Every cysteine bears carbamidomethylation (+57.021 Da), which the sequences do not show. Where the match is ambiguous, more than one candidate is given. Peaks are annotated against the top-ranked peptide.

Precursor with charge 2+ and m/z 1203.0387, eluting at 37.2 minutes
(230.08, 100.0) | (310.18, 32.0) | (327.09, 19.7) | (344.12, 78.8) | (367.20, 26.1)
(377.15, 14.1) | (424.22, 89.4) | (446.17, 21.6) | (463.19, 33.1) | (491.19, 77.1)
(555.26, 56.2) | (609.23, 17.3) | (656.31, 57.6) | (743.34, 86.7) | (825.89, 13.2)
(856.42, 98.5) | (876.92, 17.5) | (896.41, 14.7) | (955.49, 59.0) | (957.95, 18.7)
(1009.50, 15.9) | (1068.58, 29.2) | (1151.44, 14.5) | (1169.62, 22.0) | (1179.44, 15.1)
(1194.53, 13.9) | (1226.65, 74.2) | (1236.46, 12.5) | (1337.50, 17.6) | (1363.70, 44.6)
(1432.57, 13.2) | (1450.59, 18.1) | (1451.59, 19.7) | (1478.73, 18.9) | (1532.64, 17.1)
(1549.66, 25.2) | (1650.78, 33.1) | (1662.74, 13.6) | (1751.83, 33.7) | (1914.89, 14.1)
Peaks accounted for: 310.18: y2 +YK, 367.20: y3 +G, 424.22: y4 +G, 555.26: y5 +M, 656.31: y6 +T, 743.34: y7 +S, 856.42: y8 +L, 955.49: y9 +V, 1068.58: y10 +L, 1169.62: y11 +T, 1226.65: y12 +G, 1363.70: y13 +H, 1478.73: y14 +D, 1650.78: y16 +GD, 825.89: y16++, 1751.83: y17 +T, 1914.89: y18 +Y, 957.95: y18++, 230.08: b2 +ND, 344.12: b3 +N, 491.19: b4 +F, 1179.44: b10, 1236.46: b11 +G, 1337.50: b12 +T, 1450.59: b13 +L, 1549.66: b14 +V, 1662.74: b15 +L, 327.09: b3-NH3, 1432.57: b13-H2O, 1532.64: b14-NH3, 463.19: a4, 1151.44: a10, 1194.53: parent-NH3++, 377.15: int(DNF), 1451.59: b13 13C
Leading candidate: NDNFYTGDDHGTLVLSTMGGYK
Posterior probability: 99%
PTMs: none; Formula: C104H153N27O37S; Monoisotopic mass: 2404.0641 Da; Share of listed intensity explained: 94%; Backbone bonds with an ion: 18 of 21; Protein's organism: Flavobacterium johnsoniae

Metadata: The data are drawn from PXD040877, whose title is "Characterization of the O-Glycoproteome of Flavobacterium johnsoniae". This one is from Flavobacterium johnsoniae UW101. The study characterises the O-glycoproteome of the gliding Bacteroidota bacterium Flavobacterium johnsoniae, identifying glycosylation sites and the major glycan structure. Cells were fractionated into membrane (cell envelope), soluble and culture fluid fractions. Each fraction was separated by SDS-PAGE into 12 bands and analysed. The sample: strain: UW101; extract: SDS-PAGE gel bands, trypsin digest. Proteolysis was carried out with trypsin. Spectra were acquired on Orbitrap Fusion Lumos.